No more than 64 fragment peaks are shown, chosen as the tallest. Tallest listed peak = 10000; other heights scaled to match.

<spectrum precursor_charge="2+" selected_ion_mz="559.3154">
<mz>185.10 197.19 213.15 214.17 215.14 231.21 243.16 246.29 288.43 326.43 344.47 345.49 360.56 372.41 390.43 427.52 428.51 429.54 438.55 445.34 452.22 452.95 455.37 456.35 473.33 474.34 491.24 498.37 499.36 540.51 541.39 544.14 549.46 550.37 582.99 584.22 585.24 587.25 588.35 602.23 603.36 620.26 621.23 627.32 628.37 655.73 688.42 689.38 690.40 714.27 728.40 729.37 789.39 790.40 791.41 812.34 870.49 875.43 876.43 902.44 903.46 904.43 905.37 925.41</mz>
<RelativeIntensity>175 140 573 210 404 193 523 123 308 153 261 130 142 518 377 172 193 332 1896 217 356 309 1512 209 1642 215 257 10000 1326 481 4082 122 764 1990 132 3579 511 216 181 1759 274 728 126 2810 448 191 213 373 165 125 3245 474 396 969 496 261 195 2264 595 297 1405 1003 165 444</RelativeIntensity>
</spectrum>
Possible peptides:
- ELFTEPILR: 0.99
Mods: none
Precursor mass error: -1.5 ppm
Bond coverage: 4 of 8
From protein: Phosphoglycerate kinase (BEMITA_LOCUS3246, A0A7S5HFZ0)
Residues: 320-328
Precursor neutral mass: 1116.616 Da
Order taken from the database: E1-L2, P6-R9
Annotation: 498.37 is y(4); 627.32 is y(5) +E; 728.40 is y(6) +T; 875.43 is y(7) +F; 438.55 is y(7)(2+); 243.16 is b(2) +EL; 491.24 is b(4) +FT; 620.26 is b(5) +E; 473.33 is b(4)-18; 602.23 is b(5)-18; 812.34 is b(7)-18; 925.41 is b(8)-18; 215.14 is a(2); 550.37 is p-18(2+); 474.34 is b(4)-18 M+1; 499.36 is y(4) M+1; 603.36 is b(5)-18 M+1; 621.23 is b(5) M+1; 628.37 is y(5) M+1; 729.37 is y(6) M+1; 876.43 is y(7) M+1

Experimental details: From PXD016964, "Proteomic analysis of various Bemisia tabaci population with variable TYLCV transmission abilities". Species: Bemisia tabaci. The enzyme used for digestion was trypsin. The mass spectrometer was LTQ Orbitrap Velos. Fragment masses are of low resolution, good to about 0.5 m/z.